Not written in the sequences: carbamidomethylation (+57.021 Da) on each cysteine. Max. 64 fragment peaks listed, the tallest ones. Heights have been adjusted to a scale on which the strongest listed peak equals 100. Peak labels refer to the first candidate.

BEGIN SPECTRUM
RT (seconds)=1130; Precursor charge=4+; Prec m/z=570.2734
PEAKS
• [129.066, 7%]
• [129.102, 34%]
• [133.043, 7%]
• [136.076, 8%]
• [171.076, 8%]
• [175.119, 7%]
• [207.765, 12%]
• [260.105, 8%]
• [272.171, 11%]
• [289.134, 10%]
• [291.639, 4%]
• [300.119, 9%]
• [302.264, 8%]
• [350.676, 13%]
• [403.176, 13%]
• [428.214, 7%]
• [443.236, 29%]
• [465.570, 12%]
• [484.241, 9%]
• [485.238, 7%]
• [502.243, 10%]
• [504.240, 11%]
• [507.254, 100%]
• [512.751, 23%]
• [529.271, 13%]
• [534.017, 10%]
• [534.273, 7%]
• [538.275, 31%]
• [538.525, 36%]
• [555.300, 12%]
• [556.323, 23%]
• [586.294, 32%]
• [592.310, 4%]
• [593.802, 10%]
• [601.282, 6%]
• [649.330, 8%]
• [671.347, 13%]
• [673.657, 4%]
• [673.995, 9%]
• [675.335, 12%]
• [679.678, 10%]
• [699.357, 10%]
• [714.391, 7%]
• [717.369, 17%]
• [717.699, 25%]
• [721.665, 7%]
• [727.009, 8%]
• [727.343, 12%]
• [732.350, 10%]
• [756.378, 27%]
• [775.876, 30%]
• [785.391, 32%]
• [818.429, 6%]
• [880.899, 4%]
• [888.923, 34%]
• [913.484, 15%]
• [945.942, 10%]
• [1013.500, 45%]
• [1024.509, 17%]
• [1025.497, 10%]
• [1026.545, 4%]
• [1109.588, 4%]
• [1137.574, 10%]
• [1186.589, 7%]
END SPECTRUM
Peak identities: 175.119 -> y1 +R | 272.171 -> y2 +P | 443.236 -> y4 +GN | 556.323 -> y5 +L | 671.347 -> y6 +D | 785.391 -> y7 +N | 913.484 -> y8 +K | 1186.589 -> y10 +CL | 593.802 -> y10^2 | 675.335 -> y11^2 +Y | 732.350 -> y12^2 +N | 775.876 -> y13^2 +S | 888.923 -> y15^2 +PE | 945.942 -> y16^2 +N | 673.657 -> y17^3 +K | 727.009 -> y18^3 +C | 260.105 -> b2 +VC | 502.243 -> b4 +KN | 484.241 -> b4-18 | 291.639 -> b5-17^2 | 403.176 -> internal-CKN | 133.043 -> imm. C(cam) | 136.076 -> imm. Y | 673.995 -> y17^3 iso1 | 727.343 -> y18^3 iso1
Likeliest peptide: VCKNPESNYCLKNDLGNPR (0.99)
PTMs: only the fixed ones
Intensity explained: 35%
Cleavages seen: 15 of 18
Residues the ladder does not order: P5-E6, C10-L11, G16-N17

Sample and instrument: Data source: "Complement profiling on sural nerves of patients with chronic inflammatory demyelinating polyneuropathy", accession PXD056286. Material from Homo sapiens was analysed. Recorded for this sample: material: sural nerve. Proteolysis: trypsin. Data were collected with HCD fragmentation on Q Exactive HF.